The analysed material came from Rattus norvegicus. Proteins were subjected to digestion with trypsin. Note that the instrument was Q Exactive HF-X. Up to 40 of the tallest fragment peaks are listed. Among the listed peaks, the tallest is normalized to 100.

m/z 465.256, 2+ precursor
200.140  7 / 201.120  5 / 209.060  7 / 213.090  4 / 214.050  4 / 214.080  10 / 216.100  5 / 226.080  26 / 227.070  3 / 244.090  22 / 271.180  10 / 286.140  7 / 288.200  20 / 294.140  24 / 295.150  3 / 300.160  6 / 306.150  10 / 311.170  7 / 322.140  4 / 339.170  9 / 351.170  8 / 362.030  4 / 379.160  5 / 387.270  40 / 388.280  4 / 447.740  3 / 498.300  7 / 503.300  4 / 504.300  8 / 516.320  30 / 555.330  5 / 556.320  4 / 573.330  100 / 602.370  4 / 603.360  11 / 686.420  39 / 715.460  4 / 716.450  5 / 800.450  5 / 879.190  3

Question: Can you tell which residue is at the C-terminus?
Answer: The residue is arginine (R).

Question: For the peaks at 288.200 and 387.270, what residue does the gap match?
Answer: With a residue mass of 99.068, valine (V) matches the gap of 99.070.

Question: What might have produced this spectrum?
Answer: ENLGEVLR
Conf.: 99%
Runners-up: nothing close

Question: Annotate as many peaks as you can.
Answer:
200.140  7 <unknown> / 201.120  5 <unknown> / 209.060  7 <unknown> / 213.090  4 <unknown> / 214.050  4 <unknown> / 214.080  10 <unknown> / 216.100  5 <a2> / 226.080  26 <b2-18> / 227.070  3 <b2-17> / 244.090  22 <b2> / 271.180  10 <y2-17> / 286.140  7 <unknown> / 288.200  20 <y2> / 294.140  24 <unknown> / 295.150  3 <unknown> / 300.160  6 <unknown> / 306.150  10 <unknown> / 311.170  7 <unknown> / 322.140  4 <unknown> / 339.170  9 <b3-18> / 351.170  8 <unknown> / 362.030  4 <unknown> / 379.160  5 <unknown> / 387.270  40 <y3> / 388.280  4 <unknown> / 447.740  3 <unknown> / 498.300  7 <y4-18> / 503.300  4 <unknown> / 504.300  8 <unknown> / 516.320  30 <y4> / 555.330  5 <y5-18> / 556.320  4 <y5-17> / 573.330  100 <y5> / 602.370  4 <unknown> / 603.360  11 <unknown> / 686.420  39 <y6> / 715.460  4 <unknown> / 716.450  5 <unknown> / 800.450  5 <y7> / 879.190  3 <unknown>